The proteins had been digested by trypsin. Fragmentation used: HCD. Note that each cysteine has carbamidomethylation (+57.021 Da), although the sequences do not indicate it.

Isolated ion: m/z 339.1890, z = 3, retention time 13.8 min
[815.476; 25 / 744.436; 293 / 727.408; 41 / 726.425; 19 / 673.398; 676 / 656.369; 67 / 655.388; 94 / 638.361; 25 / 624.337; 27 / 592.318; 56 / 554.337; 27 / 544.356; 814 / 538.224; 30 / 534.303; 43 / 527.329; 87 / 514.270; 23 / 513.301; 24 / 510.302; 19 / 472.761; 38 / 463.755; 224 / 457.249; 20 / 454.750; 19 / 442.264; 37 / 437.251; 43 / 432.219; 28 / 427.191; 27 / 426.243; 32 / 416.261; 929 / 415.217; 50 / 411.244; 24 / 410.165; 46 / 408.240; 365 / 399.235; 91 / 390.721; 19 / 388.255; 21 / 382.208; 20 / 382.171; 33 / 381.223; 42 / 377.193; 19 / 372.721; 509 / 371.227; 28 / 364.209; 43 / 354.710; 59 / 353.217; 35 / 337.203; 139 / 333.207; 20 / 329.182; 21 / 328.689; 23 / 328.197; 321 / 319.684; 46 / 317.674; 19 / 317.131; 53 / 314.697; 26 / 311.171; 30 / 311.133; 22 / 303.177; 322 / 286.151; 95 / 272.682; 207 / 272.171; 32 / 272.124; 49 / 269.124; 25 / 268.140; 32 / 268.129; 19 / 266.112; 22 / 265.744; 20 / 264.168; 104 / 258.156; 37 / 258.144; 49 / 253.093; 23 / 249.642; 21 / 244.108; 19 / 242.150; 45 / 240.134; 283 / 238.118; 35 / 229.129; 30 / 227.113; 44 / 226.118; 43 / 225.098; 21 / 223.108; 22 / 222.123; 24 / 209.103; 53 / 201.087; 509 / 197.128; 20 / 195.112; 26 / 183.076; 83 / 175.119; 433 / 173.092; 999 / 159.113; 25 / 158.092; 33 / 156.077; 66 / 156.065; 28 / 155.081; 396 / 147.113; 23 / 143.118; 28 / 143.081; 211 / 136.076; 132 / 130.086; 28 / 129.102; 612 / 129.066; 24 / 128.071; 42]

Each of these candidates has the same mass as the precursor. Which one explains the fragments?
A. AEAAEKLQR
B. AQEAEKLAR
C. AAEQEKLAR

Option A. How many b and y ions does each candidate match? 14 for A, 2 for B and 7 for C.

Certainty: high
Assigned peaks:
mz,ion
173.092,a2
416.261,y3
544.356,y4
673.398,y5
372.721,y6^2
201.087,b2
175.119,y1
408.240,y7^2
303.177,y2
328.197,y5-18^2
744.436,y6
240.134,int EK-18
463.755,y8-18^2
143.081,int AA
272.682,y4^2
337.203,y5^2
264.168,y4-17^2
286.151,y2-17
655.388,y5-18
399.235,y3-17
527.329,y4-17
183.076,b2-18
656.369,y5-17
258.144,int EK
272.124,b3
242.150,int LQ
364.209,y6-17^2
727.408,y6-17
472.761,y8^2
442.264,int AEKL
353.217,int EKL-18
158.092,y1-17
311.171,int AEK-18
371.227,int EKL
815.476,y7
328.689,y5-17^2
329.182,int AEK
726.425,y6-18